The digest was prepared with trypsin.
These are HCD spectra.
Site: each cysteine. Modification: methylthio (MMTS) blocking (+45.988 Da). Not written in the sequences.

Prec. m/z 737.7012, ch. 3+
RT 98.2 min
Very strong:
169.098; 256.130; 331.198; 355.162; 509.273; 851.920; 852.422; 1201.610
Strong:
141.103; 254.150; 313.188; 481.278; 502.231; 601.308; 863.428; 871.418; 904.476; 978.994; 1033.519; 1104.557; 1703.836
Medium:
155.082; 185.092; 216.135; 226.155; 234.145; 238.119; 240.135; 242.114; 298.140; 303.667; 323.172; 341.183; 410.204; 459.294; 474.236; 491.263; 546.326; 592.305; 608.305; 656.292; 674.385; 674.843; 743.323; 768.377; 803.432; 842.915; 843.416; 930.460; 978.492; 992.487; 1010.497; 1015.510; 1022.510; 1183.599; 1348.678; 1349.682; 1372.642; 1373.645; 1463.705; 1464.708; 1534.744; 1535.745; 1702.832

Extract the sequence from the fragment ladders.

In neutral form, the 3+ precursor at m/z 737.7012 has a mass of 2210.082 Da.

y series, reading in from the C-terminus, initial value water plus a proton (19.018):
y2 234.145: +215.127 = a mass that would fit K + S
y3 331.198: +97.053 = P
y4 459.294: +128.096 = K
y5 546.326: +87.032 = S
y6 674.385: +128.059 = Q
y7 803.432: +129.047 = E
y8 904.476: +101.044 = T
y9 1033.519: +129.043 = E
y10 1104.557: +71.038 = A
y11 1201.610: +97.053 = P
y12 1348.678: +147.068 = F
y13 1463.705: +115.027 = D
y14 1534.744: +71.039 = A
y16 1702.832: +168.088 = a mass that would fit A + P
Difference between MH+ and the last y ion: 508.26 = a gap (residues unknown)

b-ion ladder, read starting at the N-terminus, from a single proton (1.007):
b2 169.098: +168.091 = a mass that would fit A + P
b3 256.130: +87.032 = S
b5 410.204: +154.074 = a mass that would fit G + P
b6 509.273: +99.069 = V
b 863.428: +354.155 = a gap (residues unknown)
b 1010.497: +147.069 = F

From these steps alone: (168.091 Da)S(154.074 Da)V(168.088 Da)ADFPAETEQSKP(215.127 Da).

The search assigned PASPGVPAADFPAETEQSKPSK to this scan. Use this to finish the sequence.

The gap of 168.091 is PA, calculated 168.090.
The gap of 154.074 is PG, calculated 154.074.
The gap of 168.088 is PA, calculated 168.090.
The gap of 215.127 is SK, calculated 215.127.
Peptide mass: 2210.086 Da (calculated).

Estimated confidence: firm
Peak annotations:
* 141.10 = a2
* 155.08 = int PG
* 169.10 = b2
* 185.09 = int SP
* 216.14 = y2-H2O
* 226.16 = int KP
* 234.15 = y2
* 238.12 = b3-H2O
* 240.14 = int PAA
* 242.11 = int SPG
* 254.15 = int PGV
* 256.13 = b3
* 298.14 = int PAE
* 313.19 = y3-H2O
* 331.20 = y3
* 341.18 = int SPGV
* 355.16 = int PAAD
* 410.20 = b5
* 459.29 = y4
* 481.28 = a6
* 491.26 = b6-H2O
* 502.23 = int PAADF
* 509.27 = b6
* 546.33 = y5
* 592.31 = y11-H2O^2+
* 601.31 = y11^2+
* 656.29 = int PAETEQ
* 674.39 = y6
* 674.84 = y12^2+
* 803.43 = y7
* 842.92 = y16-H2O^2+
* 843.42 = y16-H2O^2+ isotope
* 851.92 = y16^2+
* 852.42 = y16^2+ isotope
* 863.43 = b10
* 904.48 = y8
* 978.49 = y19^2+
* 978.99 = y19^2+ isotope
* 992.49 = b11-H2O
* 1010.50 = b11
* 1015.51 = y9-H2O
* 1033.52 = y9
* 1104.56 = y10
* 1183.60 = y11-H2O
* 1201.61 = y11
* 1348.68 = y12
* 1349.68 = y12 isotope
* 1463.71 = y13
* 1464.71 = y13 isotope
* 1534.74 = y14
* 1535.75 = y14 isotope
* 1702.83 = y16
* 1703.84 = y16 isotope